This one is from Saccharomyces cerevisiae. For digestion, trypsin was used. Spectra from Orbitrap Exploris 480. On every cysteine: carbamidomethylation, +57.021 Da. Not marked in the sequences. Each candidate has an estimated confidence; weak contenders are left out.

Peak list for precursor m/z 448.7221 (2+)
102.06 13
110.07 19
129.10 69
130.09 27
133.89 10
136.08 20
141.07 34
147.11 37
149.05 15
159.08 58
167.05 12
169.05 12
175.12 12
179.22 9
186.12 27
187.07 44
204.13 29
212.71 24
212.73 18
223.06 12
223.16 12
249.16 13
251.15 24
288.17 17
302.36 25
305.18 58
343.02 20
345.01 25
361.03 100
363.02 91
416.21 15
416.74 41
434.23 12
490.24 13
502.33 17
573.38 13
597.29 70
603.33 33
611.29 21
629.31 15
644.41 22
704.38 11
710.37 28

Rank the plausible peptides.
#1 GEIYETGK (very high, 99%)

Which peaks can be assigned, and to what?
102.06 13 imm(E)
110.07 19 n/a
129.10 69 y1-H2O
130.09 27 y1-NH3
133.89 10 n/a
136.08 20 imm(Y)
141.07 34 n/a
147.11 37 y1
149.05 15 n/a
159.08 58 a2
167.05 12 n/a
169.05 12 n/a
175.12 12 n/a
179.22 9 n/a
186.12 27 y2-H2O
187.07 44 b2
204.13 29 y2
212.71 24 n/a
212.73 18 n/a
223.06 12 n/a
223.16 12 n/a
249.16 13 n/a
251.15 24 n/a
288.17 17 n/a
302.36 25 n/a
305.18 58 y3
343.02 20 n/a
345.01 25 n/a
361.03 100 n/a
363.02 91 n/a
416.21 15 y4-H2O
416.74 41 n/a
434.23 12 y4
490.24 13 n/a
502.33 17 n/a
573.38 13 n/a
597.29 70 y5
603.33 33 n/a
611.29 21 n/a
629.31 15 n/a
644.41 22 n/a
704.38 11 n/a
710.37 28 y6

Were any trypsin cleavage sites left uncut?
None present.

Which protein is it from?
Acyl-CoA desaturase 1 (OLE1, P21147), residues 501 to 508.